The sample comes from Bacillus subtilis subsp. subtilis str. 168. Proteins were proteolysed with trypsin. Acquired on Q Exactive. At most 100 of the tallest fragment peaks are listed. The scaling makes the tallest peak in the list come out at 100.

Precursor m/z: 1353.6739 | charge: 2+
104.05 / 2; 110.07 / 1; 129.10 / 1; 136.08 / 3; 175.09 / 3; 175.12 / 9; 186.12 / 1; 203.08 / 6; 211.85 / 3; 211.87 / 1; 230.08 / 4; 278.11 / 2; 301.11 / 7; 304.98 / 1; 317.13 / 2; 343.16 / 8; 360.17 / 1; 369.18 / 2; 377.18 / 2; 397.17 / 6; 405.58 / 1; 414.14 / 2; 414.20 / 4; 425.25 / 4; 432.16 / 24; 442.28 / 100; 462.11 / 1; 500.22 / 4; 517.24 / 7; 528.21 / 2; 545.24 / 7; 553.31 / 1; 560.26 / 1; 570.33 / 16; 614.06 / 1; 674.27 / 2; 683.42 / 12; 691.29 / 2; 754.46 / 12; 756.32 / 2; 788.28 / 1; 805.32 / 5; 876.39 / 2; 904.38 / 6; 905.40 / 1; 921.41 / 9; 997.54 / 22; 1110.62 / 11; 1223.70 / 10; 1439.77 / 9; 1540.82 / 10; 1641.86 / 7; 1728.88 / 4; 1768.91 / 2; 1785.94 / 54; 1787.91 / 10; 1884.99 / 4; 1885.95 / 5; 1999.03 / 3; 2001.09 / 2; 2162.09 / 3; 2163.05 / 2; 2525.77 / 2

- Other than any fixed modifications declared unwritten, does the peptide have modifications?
  Modifications to report: none.

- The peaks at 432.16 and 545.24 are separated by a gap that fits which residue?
  Difference 113.08, in line with leucine or isoleucine (L/I) (residue mass 113.08).

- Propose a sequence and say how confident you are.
  #1 MANDIYNVGSTTSELINEALQPGLR | near certain

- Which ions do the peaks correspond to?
  y1 = 175.12, y4 = 442.28, y5 = 570.33, y6 = 683.42, y7 = 754.46, y9 = 997.54, y10 = 1110.62, y11 = 1223.70, y13 = 1439.77, y14 = 1540.82, y15 = 1641.86, y16 = 1728.88, y17 = 1785.94, y18 = 1884.99, y19 = 1999.03, y20 = 2162.09, b2 = 203.08, b3 = 317.13, b4 = 432.16, b5 = 545.24, b8 = 921.41, y4-NH3 = 425.25, y5-NH3 = 553.31, y17-NH3 = 1768.91, b4-H2O = 414.14, b5-NH3 = 528.21, b7-NH3 = 805.32, b8-NH3 = 904.38, a2 = 175.09, a5 = 517.24, int(ND) = 230.08, int(YN) = 278.11, int(AND) = 301.11, int(NDI) = 343.16, int(YNV) = 377.18, int(ANDI) = 414.20, imm(M) = 104.05, imm(Y) = 136.08